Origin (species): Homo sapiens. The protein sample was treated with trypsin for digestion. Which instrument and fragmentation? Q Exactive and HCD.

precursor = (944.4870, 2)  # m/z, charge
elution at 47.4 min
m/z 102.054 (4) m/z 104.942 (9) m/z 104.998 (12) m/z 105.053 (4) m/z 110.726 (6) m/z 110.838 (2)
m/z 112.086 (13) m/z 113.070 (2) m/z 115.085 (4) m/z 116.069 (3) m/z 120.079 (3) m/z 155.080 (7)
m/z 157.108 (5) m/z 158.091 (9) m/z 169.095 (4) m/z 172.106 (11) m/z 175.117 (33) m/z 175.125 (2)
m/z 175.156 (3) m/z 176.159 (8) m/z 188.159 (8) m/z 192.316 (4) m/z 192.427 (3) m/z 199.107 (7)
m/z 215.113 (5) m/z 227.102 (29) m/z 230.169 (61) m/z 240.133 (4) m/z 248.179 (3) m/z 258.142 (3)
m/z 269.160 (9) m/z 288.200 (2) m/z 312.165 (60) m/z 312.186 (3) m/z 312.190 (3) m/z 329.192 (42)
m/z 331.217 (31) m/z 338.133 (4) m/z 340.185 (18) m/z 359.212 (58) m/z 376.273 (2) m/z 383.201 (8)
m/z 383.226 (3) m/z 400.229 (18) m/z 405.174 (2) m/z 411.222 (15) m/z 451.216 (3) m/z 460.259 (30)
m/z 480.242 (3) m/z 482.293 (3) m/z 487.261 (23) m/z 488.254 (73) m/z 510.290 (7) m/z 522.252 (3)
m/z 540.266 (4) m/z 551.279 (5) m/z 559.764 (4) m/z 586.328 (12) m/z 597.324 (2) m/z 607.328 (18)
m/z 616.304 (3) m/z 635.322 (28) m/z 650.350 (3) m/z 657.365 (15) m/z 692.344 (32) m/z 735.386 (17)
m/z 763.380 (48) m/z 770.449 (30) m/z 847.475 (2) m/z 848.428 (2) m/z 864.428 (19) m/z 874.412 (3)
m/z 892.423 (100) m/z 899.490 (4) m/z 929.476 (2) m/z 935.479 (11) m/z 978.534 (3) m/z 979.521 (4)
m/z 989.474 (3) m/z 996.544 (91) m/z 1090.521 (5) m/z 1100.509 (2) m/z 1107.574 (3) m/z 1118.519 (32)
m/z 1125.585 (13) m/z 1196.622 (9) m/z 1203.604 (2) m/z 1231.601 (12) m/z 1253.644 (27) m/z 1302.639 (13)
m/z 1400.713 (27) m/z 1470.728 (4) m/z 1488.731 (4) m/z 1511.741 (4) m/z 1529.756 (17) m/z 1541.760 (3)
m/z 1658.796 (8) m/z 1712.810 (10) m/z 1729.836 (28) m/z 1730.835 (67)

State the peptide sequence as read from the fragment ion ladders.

The precursor at m/z 944.4870 with charge 2+ has a neutral mass of 1886.959 Da.

We read the y series from the C-terminus, starting from water plus a proton (19.018):
y1 175.117: +156.099 = R
y3 329.192: +154.075 = possibly G + P
y4 400.229: +71.037 = A
y5 487.261: +87.032 = S
y6 586.328: +99.067 = V
y7 657.365: +71.037 = A
y8 770.449: +113.084 = L/I
y9 899.490: +129.041 = E
y10 996.544: +97.054 = P
y11 1125.585: +129.041 = E
y12 1196.622: +71.037 = A
y13 1253.644: +57.022 = G
y14 1400.713: +147.069 = F
y15 1529.756: +129.043 = E
Spacing between the final y ion and MH+: 358.21 = E with the terminal +229.16

b ions: N-terminus first, starting mass one proton (1.007):
b1 359.212: +358.205 = E with the terminal +229.16
b2 488.254: +129.042 = E
b3 635.322: +147.068 = F
b4 692.344: +57.022 = G
b5 763.380: +71.036 = A
b6 892.423: +129.043 = E
b7 989.474: +97.051 = P
b8 1118.519: +129.045 = E
b9 1231.601: +113.082 = L/I
b10 1302.639: +71.038 = A
b? 1488.731: +186.092 = possibly W, or S + V

Reading, N- to C-terminus: [+229.1629]-EEFGAEPELAVSA[154.075]R (unresolved stretches are given as masses). Leu and Ile weigh the same, so both are written L.

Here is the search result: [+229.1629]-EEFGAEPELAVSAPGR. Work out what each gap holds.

Gap 154.075 -> PG (154.074)
Peptide mass: 1886.958 Da (calculated).

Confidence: 99%
Annotated peaks: E immonium 102.054, R-NH3 immonium 112.086, F immonium 120.079, int PG 155.080, y1-H2O 157.108, y1-NH3 158.091, int AP 169.095, y1 175.117, int EP-CO 199.107, y2-NH3 215.113, int EP 227.102, whole tag 230.169, int AVS-H2O 240.133, int AVS 258.142, y3-NH3 312.165, y3 329.192, a1 331.217, int PEL 340.185, b1 359.212, y4-NH3 383.201, y4 400.229, int EFGA 405.174, int PELA 411.222, a2 460.259, y5 487.261, b2 488.254, int PELAV 510.290, y6 586.328, int PELAVS 597.324, a3 607.328, b3 635.322, y7 657.365, b4 692.344, a5 735.386, b5 763.380, y8 770.449, a6 864.428, b6-H2O 874.412, b6 892.423, y9 899.490, p-H2O²⁺ 935.479, y10-H2O 978.534, y10-NH3 979.521, b7 989.474, y10 996.544, a8 1090.521, b8-H2O 1100.509, y11-H2O 1107.574, b8 1118.519, y11 1125.585, y12 1196.622, a9 1203.604, b9 1231.601, y13 1253.644, b10 1302.639, y14 1400.713, b12-H2O 1470.728, b12 1488.731, y15-H2O 1511.741, y15 1529.756, b13-H2O 1541.760